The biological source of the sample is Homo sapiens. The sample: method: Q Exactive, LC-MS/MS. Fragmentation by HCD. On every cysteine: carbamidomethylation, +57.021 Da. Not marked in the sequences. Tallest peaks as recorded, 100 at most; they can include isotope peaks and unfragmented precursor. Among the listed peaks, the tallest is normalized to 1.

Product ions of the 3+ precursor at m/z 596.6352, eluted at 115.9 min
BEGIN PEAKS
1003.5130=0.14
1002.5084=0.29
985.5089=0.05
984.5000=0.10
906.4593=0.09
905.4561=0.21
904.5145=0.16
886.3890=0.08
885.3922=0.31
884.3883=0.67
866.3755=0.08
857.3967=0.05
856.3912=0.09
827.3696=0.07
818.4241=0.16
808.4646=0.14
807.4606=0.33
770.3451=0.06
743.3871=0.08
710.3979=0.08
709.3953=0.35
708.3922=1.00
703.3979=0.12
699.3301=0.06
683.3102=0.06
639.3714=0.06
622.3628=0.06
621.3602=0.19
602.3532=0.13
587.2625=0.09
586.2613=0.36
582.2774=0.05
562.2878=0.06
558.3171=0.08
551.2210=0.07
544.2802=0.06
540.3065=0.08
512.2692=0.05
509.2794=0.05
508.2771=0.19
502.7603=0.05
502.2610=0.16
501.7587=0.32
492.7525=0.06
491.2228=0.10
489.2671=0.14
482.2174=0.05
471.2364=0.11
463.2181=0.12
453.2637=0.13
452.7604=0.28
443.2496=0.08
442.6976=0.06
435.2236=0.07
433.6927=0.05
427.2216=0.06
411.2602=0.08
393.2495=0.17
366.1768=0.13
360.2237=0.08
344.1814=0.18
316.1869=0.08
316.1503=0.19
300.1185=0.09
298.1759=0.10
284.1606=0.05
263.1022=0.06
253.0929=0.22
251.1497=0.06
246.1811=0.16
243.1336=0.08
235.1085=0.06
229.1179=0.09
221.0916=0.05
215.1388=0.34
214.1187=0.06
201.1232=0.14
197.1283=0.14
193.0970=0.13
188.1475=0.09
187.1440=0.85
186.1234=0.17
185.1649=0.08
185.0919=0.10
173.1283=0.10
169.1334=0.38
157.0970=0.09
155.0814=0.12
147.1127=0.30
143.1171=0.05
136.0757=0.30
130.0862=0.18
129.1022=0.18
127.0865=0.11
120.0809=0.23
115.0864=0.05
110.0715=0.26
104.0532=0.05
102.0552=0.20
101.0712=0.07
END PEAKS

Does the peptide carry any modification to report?
None to report.

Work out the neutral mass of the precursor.
In daltons, 1786.884, from (m/z − 1.00728) × 3.

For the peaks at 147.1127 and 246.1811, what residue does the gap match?
With a residue mass of 99.0684, valine (V) matches the gap of 99.0684.

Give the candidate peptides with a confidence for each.
GYIHDPSGGPVSLDFVK, 99%

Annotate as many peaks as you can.
147.1127	y1
246.1811	y2
393.2495	y3
197.1283	y3++
508.2771	y4
621.3602	y5
708.3922	y6
807.4606	y7
904.5145	y8
452.7604	y8++
221.0916	b2
471.2364	b4
586.2613	b5
683.3102	b6
770.3451	b7
827.3696	b8
884.3883	b9
442.6976	b9++
491.2228	b10++
129.1022	y1-H2O
130.0862	y1-NH3
866.3755	b9-H2O
433.6927	b9-H2O++
482.2174	b10-H2O++
193.0970	a2
856.3912	a9
127.0865	int. GP-CO
155.0814	int. GP
157.0970	int. PS-CO
173.1283	int. SL-CO
185.0919	int. PS
201.1232	int. SL
229.1179	int. LD
235.1085	int. DF-CO
251.1497	int. IH
253.0929	int. HD
263.1022	int. DF
284.1606	int. PVS
300.1185	int. DPS
316.1503	int. SLD
366.1768	int. IHD
463.2181	int. SLDF
512.2692	int. PVSLD
110.0715	imm H
120.0809	imm F
136.0757	imm Y
453.2637	y8++ 13C
509.2794	y4 13C
587.2625	b5 13C
622.3628	y5 13C
709.3953	y6 13C
710.3979	y6 13C2
808.4646	y7 13C
857.3967	a9 13C
885.3922	b9 13C
886.3890	b9 13C2

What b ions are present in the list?
b2, b4, b5, b6, b7, b8, b9 and b10.

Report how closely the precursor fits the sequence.
Calculated m/z 596.6369 implies an error of -2.9 ppm.

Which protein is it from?
Sarcosine dehydrogenase, mitochondrial (SARDH, Q9UL12), residues 868 to 884.